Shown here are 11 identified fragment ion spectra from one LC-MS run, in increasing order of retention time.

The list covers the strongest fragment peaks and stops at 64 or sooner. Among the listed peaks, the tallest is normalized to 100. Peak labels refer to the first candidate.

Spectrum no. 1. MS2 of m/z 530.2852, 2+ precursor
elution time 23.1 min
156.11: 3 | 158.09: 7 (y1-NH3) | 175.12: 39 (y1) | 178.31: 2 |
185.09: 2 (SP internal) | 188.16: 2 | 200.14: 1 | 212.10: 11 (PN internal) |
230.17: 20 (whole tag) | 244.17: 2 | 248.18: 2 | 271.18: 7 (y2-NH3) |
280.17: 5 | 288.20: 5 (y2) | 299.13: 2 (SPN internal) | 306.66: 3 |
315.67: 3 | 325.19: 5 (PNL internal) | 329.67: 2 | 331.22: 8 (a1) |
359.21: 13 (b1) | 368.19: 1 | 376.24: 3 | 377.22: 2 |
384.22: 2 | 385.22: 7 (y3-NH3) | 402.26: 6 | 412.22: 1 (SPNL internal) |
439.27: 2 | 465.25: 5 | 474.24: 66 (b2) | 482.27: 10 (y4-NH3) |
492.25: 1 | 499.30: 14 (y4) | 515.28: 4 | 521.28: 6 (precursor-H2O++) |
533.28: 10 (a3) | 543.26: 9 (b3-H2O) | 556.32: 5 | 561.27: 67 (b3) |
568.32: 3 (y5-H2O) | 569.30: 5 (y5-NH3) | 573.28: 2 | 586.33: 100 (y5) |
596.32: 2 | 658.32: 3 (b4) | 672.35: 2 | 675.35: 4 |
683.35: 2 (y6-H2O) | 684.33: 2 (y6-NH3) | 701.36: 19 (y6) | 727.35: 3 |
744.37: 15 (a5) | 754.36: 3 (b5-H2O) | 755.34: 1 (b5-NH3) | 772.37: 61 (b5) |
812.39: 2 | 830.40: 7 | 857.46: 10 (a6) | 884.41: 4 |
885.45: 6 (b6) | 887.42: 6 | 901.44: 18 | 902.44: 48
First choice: [+229.1629]-EDSPNLR 0.99
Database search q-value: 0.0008
Protein match: Glutathione S-transferase omega-1 (Gsto1, O09131)
Neutral mass: 1058.556 Da

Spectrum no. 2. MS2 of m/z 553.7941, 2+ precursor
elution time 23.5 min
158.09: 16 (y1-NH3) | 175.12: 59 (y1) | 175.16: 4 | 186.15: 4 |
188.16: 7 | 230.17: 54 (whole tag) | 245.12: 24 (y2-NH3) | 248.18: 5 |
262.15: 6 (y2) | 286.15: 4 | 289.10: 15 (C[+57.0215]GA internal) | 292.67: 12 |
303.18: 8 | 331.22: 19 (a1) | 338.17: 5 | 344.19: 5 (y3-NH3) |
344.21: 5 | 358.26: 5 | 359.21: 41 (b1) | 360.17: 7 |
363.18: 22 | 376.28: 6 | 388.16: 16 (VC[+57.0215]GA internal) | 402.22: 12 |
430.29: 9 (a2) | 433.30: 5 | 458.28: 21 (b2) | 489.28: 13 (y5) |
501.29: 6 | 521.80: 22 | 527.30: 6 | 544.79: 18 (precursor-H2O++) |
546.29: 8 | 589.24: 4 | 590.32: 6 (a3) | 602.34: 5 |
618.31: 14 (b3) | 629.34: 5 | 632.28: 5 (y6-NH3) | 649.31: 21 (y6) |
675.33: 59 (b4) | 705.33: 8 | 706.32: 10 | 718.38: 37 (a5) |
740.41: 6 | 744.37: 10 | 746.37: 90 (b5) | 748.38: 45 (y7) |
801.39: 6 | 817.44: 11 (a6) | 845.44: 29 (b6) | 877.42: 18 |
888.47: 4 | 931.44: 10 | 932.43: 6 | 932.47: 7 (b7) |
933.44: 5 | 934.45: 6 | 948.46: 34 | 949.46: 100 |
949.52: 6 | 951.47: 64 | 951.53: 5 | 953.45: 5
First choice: [+229.1629]-EVC[+57.0215]GAVSR 0.99
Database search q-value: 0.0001
Protein match: Hexokinase HKDC1 (Hkdc1, Q91W97)
Neutral mass: 1105.574 Da

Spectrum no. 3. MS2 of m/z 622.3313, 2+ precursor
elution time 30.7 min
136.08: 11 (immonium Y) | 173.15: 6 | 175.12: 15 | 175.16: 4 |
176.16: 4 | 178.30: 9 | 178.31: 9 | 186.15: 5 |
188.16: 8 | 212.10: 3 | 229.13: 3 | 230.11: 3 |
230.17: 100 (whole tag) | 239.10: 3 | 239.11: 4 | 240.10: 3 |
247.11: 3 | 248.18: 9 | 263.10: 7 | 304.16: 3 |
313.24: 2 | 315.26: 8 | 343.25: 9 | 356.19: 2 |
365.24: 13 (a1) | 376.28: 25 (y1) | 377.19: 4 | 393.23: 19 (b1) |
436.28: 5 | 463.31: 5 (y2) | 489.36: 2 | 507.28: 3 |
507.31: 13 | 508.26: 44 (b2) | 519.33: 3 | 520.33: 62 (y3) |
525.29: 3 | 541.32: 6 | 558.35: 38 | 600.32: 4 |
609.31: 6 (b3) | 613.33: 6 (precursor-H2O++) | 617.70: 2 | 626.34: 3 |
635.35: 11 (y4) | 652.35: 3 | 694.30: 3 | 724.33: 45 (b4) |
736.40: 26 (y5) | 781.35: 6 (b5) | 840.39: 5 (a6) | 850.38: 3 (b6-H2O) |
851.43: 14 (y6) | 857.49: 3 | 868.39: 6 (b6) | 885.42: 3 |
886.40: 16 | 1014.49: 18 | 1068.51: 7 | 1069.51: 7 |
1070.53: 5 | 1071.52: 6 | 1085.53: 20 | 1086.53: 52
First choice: [+229.1629]-YDTDGSK[+229.1629] 0.99
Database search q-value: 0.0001
Protein match: Actin-related protein 3 (Actr3, Q99JY9)
Neutral mass: 1242.648 Da

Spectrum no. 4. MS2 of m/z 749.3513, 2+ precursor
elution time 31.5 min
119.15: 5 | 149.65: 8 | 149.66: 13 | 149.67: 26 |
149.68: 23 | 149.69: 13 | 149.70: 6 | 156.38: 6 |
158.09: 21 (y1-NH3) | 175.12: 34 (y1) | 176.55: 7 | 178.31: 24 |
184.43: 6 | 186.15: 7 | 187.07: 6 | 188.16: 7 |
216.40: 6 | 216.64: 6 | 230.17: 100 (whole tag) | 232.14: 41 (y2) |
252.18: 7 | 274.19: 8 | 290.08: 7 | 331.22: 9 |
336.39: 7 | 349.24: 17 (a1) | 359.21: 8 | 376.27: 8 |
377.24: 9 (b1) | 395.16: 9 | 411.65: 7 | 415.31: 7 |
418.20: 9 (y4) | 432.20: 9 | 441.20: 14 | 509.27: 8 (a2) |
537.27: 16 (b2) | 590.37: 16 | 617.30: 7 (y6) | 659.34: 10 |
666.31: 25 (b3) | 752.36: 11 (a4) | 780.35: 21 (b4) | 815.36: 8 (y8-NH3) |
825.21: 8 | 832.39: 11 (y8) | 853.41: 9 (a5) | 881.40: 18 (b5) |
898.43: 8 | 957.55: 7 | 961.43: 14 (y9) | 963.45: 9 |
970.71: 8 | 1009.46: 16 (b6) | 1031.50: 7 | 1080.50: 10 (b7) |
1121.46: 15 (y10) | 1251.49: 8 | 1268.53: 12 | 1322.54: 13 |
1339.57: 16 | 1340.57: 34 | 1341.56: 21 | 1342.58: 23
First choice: [+229.1629]-FC[+57.0215]ENTQAGEGR 0.99
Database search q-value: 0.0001
Protein match: Golgi apparatus protein 1 (Glg1, Q61543)
Neutral mass: 1496.688 Da

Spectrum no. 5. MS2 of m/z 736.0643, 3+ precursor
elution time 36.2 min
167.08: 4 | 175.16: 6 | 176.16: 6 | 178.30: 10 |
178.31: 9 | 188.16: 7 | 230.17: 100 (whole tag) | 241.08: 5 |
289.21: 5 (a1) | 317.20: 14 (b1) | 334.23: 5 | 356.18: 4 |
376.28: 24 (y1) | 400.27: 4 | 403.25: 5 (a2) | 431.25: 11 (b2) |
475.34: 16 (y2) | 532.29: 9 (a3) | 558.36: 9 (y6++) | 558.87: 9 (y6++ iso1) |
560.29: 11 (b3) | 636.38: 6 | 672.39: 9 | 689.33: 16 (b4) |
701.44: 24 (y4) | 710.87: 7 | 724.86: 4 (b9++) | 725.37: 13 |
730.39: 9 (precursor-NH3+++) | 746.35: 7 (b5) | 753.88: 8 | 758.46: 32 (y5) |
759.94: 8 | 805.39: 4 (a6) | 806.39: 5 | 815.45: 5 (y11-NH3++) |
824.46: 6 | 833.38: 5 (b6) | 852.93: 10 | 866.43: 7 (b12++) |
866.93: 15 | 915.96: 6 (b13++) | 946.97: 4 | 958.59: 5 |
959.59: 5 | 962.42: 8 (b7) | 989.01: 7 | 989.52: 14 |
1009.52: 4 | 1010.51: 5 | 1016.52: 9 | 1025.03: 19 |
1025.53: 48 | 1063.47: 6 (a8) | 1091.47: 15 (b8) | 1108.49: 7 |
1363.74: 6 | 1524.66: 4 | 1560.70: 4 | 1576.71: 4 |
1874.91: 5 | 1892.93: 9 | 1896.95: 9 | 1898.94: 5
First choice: [+229.1629]-SNEEGSEEK[+229.1629]GPEVK[+229.1629] 0.99
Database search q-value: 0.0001
Protein match: 14-3-3 protein sigma (Sfn, O70456)
Neutral mass: 2205.171 Da

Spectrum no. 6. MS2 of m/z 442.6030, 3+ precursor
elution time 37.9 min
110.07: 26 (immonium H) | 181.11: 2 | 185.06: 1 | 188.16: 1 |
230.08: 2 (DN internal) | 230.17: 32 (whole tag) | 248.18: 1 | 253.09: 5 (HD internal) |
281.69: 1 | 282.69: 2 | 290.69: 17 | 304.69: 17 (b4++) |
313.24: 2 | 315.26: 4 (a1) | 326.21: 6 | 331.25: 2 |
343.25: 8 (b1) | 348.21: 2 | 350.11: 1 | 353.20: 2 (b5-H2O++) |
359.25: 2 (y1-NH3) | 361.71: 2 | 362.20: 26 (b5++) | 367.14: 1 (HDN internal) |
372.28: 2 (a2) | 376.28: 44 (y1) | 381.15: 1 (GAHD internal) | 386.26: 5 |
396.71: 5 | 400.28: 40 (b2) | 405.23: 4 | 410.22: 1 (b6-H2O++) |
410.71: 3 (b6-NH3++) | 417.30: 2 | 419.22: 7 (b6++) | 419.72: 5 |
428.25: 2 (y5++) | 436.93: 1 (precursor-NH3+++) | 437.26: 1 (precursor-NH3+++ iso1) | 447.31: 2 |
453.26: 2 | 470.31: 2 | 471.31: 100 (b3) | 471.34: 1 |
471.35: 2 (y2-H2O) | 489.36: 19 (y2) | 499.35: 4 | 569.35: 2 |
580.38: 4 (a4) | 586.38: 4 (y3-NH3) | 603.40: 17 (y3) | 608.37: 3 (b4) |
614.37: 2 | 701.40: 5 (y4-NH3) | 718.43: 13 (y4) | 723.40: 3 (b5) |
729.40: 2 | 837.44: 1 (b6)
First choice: [+229.1629]-LGAHDNLK[+229.1629] 0.99
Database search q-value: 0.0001
Protein match: Fatty acid-binding protein, intestinal (Fabp2, P55050)
Neutral mass: 1324.787 Da

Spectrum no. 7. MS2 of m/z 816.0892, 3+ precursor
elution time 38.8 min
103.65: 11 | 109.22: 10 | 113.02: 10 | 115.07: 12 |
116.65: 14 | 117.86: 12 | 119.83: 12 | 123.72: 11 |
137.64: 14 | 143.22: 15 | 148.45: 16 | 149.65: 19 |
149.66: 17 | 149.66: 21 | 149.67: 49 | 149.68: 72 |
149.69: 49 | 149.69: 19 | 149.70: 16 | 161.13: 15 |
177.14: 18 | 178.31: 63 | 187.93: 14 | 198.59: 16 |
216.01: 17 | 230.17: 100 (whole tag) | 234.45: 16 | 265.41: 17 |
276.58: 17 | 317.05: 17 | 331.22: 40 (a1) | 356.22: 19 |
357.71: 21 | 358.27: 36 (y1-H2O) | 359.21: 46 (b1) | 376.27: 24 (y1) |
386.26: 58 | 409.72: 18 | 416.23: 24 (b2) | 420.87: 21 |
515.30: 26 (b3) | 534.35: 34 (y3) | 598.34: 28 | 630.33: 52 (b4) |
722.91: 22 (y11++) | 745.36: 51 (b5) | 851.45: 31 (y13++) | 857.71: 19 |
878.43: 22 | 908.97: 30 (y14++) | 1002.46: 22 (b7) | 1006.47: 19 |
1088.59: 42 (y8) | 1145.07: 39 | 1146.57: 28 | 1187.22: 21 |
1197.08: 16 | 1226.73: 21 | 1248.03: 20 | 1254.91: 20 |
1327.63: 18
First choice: [+229.1629]-EGVDDQESLRPSNQQASK[+229.1629] 0.99
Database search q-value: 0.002
Protein match: Secretogranin-1 (Chgb, P16014)
Neutral mass: 2445.246 Da

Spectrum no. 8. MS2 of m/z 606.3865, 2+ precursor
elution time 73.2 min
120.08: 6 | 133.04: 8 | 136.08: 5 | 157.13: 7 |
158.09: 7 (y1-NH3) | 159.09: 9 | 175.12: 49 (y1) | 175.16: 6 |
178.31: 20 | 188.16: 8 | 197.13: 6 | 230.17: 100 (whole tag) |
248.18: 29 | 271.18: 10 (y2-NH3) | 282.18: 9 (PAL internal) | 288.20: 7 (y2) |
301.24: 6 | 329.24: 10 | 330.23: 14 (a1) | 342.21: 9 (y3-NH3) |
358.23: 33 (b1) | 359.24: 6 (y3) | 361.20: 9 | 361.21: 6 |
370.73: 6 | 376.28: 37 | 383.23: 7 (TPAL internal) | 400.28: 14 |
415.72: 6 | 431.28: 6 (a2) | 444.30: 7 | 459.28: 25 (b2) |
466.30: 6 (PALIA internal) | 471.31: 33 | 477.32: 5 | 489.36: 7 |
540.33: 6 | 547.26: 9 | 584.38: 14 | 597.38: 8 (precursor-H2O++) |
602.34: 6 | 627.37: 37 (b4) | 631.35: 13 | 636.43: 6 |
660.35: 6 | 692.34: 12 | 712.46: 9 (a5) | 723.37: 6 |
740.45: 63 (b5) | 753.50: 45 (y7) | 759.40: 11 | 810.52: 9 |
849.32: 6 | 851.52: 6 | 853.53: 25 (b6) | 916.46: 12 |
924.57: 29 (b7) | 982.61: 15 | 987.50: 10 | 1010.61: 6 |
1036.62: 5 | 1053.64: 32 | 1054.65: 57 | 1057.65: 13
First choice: [+229.1629]-QTPALIAIR 0.99
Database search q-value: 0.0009
Protein match: 3-alpha-hydroxysteroid dehydrogenase type 1 (Akr1c14, Q91WT7)
Neutral mass: 1210.758 Da

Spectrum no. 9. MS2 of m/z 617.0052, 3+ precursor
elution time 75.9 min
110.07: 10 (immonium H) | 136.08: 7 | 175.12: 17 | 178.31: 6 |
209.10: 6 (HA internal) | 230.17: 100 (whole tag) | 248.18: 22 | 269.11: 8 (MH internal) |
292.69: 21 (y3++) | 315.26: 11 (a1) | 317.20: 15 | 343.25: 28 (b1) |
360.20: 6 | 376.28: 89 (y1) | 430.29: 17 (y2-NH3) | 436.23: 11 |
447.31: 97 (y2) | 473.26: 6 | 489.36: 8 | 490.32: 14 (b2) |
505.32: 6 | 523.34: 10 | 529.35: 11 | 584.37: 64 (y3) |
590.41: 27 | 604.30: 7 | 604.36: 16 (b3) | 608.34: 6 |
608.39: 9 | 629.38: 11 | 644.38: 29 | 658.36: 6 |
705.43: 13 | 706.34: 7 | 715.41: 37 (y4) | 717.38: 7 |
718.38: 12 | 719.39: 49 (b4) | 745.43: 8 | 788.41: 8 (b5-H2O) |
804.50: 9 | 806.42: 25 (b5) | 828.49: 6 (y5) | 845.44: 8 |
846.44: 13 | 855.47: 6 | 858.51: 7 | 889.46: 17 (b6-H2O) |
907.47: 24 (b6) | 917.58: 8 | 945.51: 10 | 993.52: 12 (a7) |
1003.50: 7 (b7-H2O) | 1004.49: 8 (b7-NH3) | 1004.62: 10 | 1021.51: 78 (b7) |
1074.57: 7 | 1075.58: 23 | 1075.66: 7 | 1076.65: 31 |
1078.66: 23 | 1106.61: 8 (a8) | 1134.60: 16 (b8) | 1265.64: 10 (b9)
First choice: [+229.1629]-IFNDSTNIMHAK[+229.1629] 0.99
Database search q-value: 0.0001
Neutral mass: 1847.994 Da

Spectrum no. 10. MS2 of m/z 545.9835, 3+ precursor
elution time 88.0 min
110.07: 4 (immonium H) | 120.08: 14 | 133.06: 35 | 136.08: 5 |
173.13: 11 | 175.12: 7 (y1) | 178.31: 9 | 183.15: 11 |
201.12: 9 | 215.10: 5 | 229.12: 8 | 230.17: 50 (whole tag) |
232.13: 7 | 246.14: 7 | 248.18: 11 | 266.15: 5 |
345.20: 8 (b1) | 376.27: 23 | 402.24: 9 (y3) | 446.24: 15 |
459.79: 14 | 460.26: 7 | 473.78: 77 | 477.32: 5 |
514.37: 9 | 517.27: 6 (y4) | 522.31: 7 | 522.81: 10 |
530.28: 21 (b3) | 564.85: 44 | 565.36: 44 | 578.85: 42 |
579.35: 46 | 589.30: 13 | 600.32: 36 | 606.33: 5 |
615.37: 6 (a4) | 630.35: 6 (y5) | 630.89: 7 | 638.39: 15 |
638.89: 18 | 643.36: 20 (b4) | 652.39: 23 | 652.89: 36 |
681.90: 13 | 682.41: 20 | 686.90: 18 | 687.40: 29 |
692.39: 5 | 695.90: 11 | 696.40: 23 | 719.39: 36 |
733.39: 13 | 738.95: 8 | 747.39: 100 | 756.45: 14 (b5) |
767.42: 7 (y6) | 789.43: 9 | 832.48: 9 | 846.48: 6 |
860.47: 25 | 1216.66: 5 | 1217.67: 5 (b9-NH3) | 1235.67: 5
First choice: [+229.1629]-DGQLLIHLDLNR 0.90
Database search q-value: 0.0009
Protein match: Putative helicase MOV-10 (Mov10, P23249)
Neutral mass: 1634.929 Da

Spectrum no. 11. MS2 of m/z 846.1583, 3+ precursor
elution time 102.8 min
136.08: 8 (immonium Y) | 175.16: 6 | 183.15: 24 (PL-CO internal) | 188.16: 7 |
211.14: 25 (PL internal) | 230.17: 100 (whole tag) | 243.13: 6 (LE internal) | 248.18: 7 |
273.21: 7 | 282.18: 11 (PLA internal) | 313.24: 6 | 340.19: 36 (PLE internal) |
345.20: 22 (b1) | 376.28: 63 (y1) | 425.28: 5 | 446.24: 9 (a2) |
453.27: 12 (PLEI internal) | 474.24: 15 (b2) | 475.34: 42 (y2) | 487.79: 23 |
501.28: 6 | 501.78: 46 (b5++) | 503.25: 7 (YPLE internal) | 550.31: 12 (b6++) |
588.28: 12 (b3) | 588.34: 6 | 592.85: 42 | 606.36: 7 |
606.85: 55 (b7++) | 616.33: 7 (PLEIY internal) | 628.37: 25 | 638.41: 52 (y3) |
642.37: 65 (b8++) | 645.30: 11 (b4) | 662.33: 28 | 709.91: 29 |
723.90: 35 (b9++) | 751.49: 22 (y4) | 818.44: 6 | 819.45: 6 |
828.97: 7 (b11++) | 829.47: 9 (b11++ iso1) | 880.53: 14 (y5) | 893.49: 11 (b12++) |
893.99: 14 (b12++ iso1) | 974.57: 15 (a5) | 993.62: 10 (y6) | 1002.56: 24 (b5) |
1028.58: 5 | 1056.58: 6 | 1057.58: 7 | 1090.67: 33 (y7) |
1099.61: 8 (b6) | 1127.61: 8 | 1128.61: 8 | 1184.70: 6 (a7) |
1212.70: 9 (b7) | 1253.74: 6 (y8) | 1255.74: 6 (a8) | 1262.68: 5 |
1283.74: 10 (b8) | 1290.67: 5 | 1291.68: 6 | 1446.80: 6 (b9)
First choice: [+229.1629]-DENGK[+229.1629]PLAYPLEIYVK[+229.1629] 0.99
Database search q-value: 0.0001
Protein match: Cadherin-17 (Cdh17, Q9R100)
Neutral mass: 2535.453 Da

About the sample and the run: The origin of the sample is Mus musculus. Jejunal tissue lysed by bead-beating, trypsin digested, TMT 6-plex labelled, C18 nanoLC 120 min gradient, Orbitrap Fusion Lumos with MS2 and MS3 (SPS) acquisition. Sample details: material: jejunal tissue. Digested with trypsin. The spectra come from Orbitrap Fusion Lumos, and fragmentation was by HCD.